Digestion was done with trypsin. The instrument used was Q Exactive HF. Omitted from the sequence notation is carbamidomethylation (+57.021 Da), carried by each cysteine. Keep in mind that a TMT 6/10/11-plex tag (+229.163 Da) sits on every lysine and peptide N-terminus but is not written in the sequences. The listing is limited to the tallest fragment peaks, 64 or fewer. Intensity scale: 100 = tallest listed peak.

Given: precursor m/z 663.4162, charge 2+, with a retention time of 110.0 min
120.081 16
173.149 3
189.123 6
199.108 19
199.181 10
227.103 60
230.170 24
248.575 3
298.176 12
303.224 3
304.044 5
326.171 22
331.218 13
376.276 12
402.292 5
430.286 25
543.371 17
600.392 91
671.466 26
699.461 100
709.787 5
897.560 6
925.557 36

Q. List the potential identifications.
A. TVLGVPEVLLG - secure

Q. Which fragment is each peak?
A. 699.461 b5; 600.392 b4; 227.103 int PE; 925.557 b7; 671.466 a5; 430.286 b2; 230.170 tag ion; 326.171 int VPE; 199.108 int PE-28; 543.371 b3; 331.218 b1; 897.560 a7; 189.123 y2; 402.292 a2; 303.224 a1